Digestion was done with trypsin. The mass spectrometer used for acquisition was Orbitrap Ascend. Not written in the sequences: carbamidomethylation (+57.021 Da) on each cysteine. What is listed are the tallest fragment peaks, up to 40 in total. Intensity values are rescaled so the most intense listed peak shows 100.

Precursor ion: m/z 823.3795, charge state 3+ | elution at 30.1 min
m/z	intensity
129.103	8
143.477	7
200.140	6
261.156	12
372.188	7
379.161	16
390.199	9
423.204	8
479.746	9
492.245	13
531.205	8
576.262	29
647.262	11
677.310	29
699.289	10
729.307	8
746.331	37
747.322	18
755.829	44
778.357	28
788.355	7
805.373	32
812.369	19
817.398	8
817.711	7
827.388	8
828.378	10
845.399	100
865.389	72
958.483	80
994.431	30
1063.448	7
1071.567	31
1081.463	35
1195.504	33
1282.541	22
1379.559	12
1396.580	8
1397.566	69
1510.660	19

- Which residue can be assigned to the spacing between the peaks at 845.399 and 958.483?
  The distance between the peaks is 113.084, which fits the residue mass of leucine or isoleucine (L/I), 113.084.

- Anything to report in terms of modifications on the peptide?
  Reportable modification: yes; deamidation on N11.

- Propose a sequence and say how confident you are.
  SKDSNDVVILN(+0.98)SNSESTTGEENK
How sure: high, 98%

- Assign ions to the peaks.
  129.103 is y1-H2O, 261.156 is y2, 372.188 is y3-H2O, 390.199 is y3, 423.204 is b8 2+, 479.746 is b9 2+, 576.262 is y5, 647.262 is b6, 677.310 is y6, 699.289 is y13 2+, 729.307 is b7-NH3, 746.331 is b7, 747.322 is y14-NH3 2+, 755.829 is y14 2+, 778.357 is y7, 812.369 is y15 2+, 817.711 is precursor-NH3 3+, 827.388 is b8-H2O, 828.378 is b8-NH3, 845.399 is b8, 865.389 is y8, 958.483 is b9, 994.431 is y9, 1063.448 is y10-H2O, 1071.567 is b10, 1081.463 is y10, 1195.504 is y11, 1282.541 is y12, 1379.559 is y13-H2O, 1397.566 is y13, 1510.660 is y14

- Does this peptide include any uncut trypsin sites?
  Number missed: 1, directly after K2.

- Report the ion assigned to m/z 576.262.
  The peak at m/z 576.262 is the ion y5, which here means the last 5 residues (GEENK), charge 1+.

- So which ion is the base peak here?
  That peak, m/z 845.399, is b8: the first 8 residues (SKDSNDVV), charge 1+.

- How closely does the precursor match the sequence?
  Referenced to the computed m/z of 823.3805, the error is -1.3 ppm.